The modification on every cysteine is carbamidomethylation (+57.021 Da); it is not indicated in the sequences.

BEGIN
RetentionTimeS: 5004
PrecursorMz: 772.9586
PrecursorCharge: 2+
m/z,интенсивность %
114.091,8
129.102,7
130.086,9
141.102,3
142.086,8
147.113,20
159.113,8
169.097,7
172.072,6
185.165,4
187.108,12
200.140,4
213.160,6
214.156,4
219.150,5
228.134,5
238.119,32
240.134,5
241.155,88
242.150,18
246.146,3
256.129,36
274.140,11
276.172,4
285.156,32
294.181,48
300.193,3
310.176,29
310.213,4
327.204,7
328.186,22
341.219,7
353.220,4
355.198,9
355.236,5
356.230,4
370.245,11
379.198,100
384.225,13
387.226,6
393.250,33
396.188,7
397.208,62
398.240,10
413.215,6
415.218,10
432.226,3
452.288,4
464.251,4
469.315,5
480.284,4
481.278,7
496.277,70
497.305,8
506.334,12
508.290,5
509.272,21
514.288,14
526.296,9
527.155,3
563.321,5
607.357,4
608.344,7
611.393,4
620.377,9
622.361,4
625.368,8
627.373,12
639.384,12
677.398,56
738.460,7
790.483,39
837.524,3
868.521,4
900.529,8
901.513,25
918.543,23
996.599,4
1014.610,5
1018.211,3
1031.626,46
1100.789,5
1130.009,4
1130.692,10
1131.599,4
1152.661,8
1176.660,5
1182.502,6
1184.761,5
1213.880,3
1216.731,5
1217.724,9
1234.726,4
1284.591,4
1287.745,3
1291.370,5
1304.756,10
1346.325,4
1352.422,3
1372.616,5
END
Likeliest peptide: (+42.01)-VVSSVLQLGNIVFK 99%
PTMs: acetylation on the N-terminus | Chemical formula: C72H121N17O20 | Calculated monoisotopic mass: 1543.8974 Da | Precursor mass error: +3.4 ppm | Matched intensity: 69% | Cleavages seen: 13 of 13 | Protein: Myosin-11 (MYH11, P35749) | Residues: 349-362 | Measured neutral mass: 1543.903 Da | Residues the ladder does not order: none
Assignments: 114.091 a1; 129.102 y1-H2O; 130.086 y1-NH3; 142.086 b1; 147.113 y1; 159.113 int VS-CO; 169.097 int VS-H2O; 172.072 int GN; 187.108 int VS; 200.140 int NI-CO; 213.160 a2; 214.156 int LQ-CO; 228.134 int NI; 241.155 b2; 242.150 int LQ; 256.129 int VSS-H2O; 274.140 int VSS; 276.172 y2-H2O; 285.156 int LGN; 294.181 y2; 300.193 a3; 310.176 b3-H2O; 327.204 int NIV; 328.186 b3; 341.219 int VLQ; 355.236 int LQL; 384.225 int GNIV; 387.226 a4; 393.250 y3; 397.208 b4-H2O; 398.240 int LGNI; 413.215 int QLGN; 415.218 b4; 496.277 b5-H2O; 506.334 y4; 514.288 b5; 620.377 y5; 627.373 b6; 677.398 y6; 790.483 y7; 868.521 b8; 901.513 y8-NH3; 918.543 y8; 1031.626 y9; 1130.692 y10; 1152.661 b11; 1217.724 y11; 1304.756 y12

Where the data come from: This one is from Homo sapiens. Sample conditions: clinical group: histologically normal; time: adult; material: rectum; extract: SDS-PAGE gel protein fractionation; method: gel fractionation, LTQ Orbitrap Elite; fraction: 06. Digested with trypsin. Fragmentation was done with HCD.